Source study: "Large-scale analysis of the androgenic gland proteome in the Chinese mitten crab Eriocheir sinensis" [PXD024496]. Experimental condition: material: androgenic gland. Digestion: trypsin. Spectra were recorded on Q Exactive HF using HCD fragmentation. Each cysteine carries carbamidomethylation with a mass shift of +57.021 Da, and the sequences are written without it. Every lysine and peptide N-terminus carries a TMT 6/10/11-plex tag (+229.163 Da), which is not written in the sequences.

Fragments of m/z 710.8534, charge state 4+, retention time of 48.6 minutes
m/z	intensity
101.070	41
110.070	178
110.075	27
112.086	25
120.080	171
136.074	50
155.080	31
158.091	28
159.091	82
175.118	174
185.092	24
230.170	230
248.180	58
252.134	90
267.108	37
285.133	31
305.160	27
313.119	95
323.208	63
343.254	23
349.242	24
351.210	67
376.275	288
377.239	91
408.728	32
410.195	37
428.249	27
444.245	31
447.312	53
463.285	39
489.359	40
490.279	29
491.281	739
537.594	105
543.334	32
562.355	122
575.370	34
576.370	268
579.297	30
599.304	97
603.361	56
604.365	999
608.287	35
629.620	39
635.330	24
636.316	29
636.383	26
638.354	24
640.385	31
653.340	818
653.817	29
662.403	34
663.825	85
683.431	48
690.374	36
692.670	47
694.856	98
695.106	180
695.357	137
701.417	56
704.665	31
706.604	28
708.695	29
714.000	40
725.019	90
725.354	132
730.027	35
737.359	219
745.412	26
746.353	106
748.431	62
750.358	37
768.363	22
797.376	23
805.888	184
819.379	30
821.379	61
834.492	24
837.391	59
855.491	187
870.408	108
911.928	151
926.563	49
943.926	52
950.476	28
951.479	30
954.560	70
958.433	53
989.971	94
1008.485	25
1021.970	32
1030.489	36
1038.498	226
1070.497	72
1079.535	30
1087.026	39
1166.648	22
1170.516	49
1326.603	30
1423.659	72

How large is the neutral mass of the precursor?
Neutral mass = 4 × (m/z − 1.00728) = 2839.384 Da.

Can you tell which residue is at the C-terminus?
That is arginine (R).

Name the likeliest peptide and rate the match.
#1 FNLPPGVM(ox)EHFETATRDPSFFR 99%

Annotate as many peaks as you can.
110.070 (H immonium); 112.086 (R-NH3 immonium); 120.080 (F immonium); 155.080 (int. PG); 158.091 (y1-NH3); 175.118 (y1); 185.092 (int. PS); 230.170 (cleaved tag); 252.134 (int. PPG); 267.108 (int. EH); 285.133 (int. HF); 305.160 (y2-NH3); 349.242 (a1); 377.239 (b1); 463.285 (a2); 491.281 (b2); 537.594 (y13+++); 576.370 (a3); 599.304 (y10++); 604.365 (b3); 629.620 (y15+++); 635.330 (y5-H2O); 636.316 (y5-NH3); 653.340 (y5); 663.825 (y11++); 694.856 (precursor-CH4SO++++); 695.106 (precursor-CH4SO++++ isotope); 695.357 (precursor-CH4SO++++ 2nd isotope); 701.417 (b4); 706.604 (precursor-NH3++++); 714.000 (y18+++); 730.027 (b17+++); 737.359 (y12++); 746.353 (y19+++); 750.358 (y6-H2O); 768.363 (y6); 797.376 (y13-NH3++); 805.888 (y13++); 855.491 (b6); 870.408 (y14++); 911.928 (y15-CH4SO++); 926.563 (a7); 943.926 (y15++); 954.560 (b7); 989.971 (y17-CH4SO++); 1008.485 (y8-NH3); 1021.970 (y17++); 1038.498 (y18-CH4SO++); 1070.497 (y18++); 1079.535 (y9-NH3)

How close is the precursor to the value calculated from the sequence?
The theoretical m/z is 710.8561, which gives an error of -3.9 ppm.

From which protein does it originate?
Hemocyanin subunit 1 (A0A8K1X2Y2), residues 359 to 380.

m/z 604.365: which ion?
At m/z 604.365: b3, corresponding to the first 3 residues (FNL), charge 1+.